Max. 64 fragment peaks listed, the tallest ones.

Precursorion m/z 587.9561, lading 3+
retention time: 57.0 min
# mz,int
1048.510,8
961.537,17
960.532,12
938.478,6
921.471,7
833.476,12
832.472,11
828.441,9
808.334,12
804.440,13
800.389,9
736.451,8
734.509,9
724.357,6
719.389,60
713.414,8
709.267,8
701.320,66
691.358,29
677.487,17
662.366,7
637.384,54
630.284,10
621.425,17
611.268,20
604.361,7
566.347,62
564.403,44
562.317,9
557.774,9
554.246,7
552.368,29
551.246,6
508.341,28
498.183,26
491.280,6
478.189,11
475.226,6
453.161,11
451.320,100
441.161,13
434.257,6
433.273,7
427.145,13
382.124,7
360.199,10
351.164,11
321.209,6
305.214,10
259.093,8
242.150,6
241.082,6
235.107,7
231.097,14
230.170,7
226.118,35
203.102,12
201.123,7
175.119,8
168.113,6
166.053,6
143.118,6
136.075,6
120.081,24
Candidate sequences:
* TEAEDYVM[Oxidation]AVADK[TMTpro] - confident
PTMs: oxidation on M8 and a TMTpro tag on K13 | Mass error: +0.1 ppm | Intensity explained: 28% | Cleavages seen: 7 of 12 | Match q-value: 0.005 | Organism: Mus musculus | Neutral mass: 1760.846 Da | Order taken from the database: T1-E2, A3-Y6, M8-A9
Fragment annotation: 136.075: imm. Y, 203.102: a2, 231.097: b2, 242.150: internal AVA, 305.214: cleaved tag, 451.320: y1, 566.347: y2, 637.384: y3, 709.267: b6, 736.451: y4, 808.334: b7

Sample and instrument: The sample originates from Mus musculus. Recorded for this sample: extract: streptavidin-enriched biotinylated proteins; fraction: fraction 1. Proteolysis was carried out with trypsin. These are HCD spectra.